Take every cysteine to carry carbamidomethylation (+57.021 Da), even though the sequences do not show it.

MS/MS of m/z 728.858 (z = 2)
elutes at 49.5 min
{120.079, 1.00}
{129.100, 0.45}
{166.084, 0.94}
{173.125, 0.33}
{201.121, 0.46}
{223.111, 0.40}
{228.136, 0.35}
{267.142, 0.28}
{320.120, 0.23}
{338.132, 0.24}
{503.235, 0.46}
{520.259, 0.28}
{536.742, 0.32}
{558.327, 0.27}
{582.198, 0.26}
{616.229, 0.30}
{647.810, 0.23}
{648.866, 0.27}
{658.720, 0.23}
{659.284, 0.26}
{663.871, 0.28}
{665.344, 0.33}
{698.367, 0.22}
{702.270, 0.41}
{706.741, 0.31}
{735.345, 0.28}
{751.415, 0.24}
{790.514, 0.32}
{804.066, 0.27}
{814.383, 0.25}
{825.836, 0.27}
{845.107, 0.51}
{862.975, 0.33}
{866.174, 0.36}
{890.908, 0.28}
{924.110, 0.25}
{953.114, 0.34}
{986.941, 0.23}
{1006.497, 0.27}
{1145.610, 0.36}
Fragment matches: 166.084: y1 | 223.111: y2 | 338.132: y3 | 228.136: b2 | 1006.497: b8 | 320.120: y3-H2O | 120.079: F immonium
Leading candidate: NLTQYSWLLDGF
Probability: 80%
Lower-ranked matches: nothing close

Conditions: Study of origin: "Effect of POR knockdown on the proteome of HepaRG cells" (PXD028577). The sample originates from Homo sapiens. Proteomic effects of CRISPR/Cas9-mediated POR knockdown in the human hepatic cell line HepaRG were studied. Two independent POR knockdown lines were compared with a vector control line using label-free LC-MS/MS, with three biological replicates each. Experimental condition: strain: HepaRG; material: differentiated HepaRG cells. Digestion was done with trypsin. Analysis was carried out on 6550 iFunnel Q-TOF LC/MS.